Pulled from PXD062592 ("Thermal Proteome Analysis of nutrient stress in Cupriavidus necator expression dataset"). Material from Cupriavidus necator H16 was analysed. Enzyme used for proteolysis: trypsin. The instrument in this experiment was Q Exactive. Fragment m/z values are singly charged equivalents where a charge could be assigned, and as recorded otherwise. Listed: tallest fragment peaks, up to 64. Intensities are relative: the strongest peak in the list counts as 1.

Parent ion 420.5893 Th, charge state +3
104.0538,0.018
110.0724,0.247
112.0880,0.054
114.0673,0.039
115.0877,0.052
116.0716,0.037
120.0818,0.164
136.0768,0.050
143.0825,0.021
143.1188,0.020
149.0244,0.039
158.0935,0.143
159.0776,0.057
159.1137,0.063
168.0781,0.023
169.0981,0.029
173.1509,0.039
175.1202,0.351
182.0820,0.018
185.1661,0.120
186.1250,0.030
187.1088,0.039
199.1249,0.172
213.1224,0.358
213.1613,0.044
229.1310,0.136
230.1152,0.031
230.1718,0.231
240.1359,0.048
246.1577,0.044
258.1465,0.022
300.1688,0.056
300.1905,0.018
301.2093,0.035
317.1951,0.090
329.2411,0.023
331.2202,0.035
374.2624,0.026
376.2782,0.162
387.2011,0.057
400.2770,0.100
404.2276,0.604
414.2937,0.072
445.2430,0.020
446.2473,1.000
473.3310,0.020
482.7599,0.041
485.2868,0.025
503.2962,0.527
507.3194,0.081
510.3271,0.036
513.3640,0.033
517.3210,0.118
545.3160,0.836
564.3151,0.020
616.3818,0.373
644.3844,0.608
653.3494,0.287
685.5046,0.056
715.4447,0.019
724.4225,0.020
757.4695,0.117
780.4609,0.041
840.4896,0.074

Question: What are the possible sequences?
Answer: (tmt)-TDVVIVSAAR, probability 0.99

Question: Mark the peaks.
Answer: b2 = 446.2473, b3 = 545.3160, b4 = 644.3844, y4 = 404.2276, y5 = 503.2962, y6 = 616.3818, y1 = 175.1202, cleaved tag = 230.1718, y1-NH3 = 158.0935, y2-NH3 = 229.1310, internal-VI-CO = 185.1661, a3 = 517.3210, b5 = 757.4695, y3 = 317.1951, internal-VS-CO = 159.1137, y4-NH3 = 387.2011, internal-SA = 159.0776, y3-NH3 = 300.1688, imm(R-NH3) = 112.0880, internal-AA-CO = 115.0877, internal-VSA-H2O = 240.1359, internal-VI = 213.1613, y2 = 246.1577, internal-VS = 187.1088, b1 = 331.2202, internal-SAA = 230.1152, internal-VS-H2O = 169.0981, y5-H2O = 485.2868, internal-VSA = 258.1465, internal-AA = 143.0825, y7 = 715.4447